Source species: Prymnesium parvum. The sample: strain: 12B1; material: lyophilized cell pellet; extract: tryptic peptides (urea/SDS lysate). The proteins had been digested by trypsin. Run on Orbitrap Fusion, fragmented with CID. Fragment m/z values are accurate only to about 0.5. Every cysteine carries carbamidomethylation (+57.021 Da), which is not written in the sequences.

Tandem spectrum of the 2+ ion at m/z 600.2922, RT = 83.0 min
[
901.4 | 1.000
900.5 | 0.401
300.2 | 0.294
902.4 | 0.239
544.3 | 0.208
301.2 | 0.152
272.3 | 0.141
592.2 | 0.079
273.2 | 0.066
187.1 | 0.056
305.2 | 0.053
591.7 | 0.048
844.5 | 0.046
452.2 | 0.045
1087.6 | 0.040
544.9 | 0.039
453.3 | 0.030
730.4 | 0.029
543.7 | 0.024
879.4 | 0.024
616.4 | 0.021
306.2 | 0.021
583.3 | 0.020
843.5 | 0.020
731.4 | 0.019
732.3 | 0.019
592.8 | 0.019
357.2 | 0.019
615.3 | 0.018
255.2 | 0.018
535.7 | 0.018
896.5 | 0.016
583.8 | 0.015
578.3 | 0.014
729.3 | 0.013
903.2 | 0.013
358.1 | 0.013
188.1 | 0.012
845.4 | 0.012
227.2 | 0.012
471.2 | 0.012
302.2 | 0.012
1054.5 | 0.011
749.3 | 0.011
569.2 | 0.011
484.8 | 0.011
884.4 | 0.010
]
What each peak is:
305.2 y3
452.2 y4
900.5 y8
543.7 y9(2+)
300.2 b2
730.4 b6-18
272.3 a2
Leading candidate: LWGNNYFSAK [0.99]
Formula: C57H78N14O15; Calculated mass: 1198.5771 Da; Error: -6.0 ppm; Share of listed intensity explained: 29%; From protein: Tr-type G domain-containing protein (AB1Y20_000861, A0AB34K9V7); Species: Prymnesium parvum; Measured neutral mass: 1198.570 Da; Order not fixed by the main ion series: G3-Y6, S8-K10